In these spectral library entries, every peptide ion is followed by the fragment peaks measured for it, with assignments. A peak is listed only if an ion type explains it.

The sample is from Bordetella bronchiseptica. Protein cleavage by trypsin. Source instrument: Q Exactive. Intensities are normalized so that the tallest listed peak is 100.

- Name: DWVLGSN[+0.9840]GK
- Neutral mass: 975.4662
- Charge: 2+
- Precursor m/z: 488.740
 Peak m/z rel. int. assignment
  101.107         2 K immonium
  129.102        29    y1-H2O
  130.086        11    y1-NH3
  145.061         5 GS internal
  147.113        16        y1
  159.092        11 W immonium
  171.113         5 LG internal
  185.165        10 VL-CO internal
  186.123         6    y2-H2O
  187.105         4    y2-NH3
  204.134        67        y2
  213.160         5 VL internal
  270.181         2 VLG internal
  274.118       100        a2
  284.101        29    b2-H2O
  301.150         6    y3-H2O
  302.113        75        b2
  319.161        32        y3
  373.171         3 LGSN[+0.9840] internal
  388.180         9    y4-H2O
  401.180         5        b3
  406.193        14        y4
  445.203        15    y5-H2O
  463.214        35        y5
  558.286         7    y6-H2O
  576.299        33        y6
  657.357         7    y7-H2O
  675.368        22        y7
END
Estimated confidence: very strong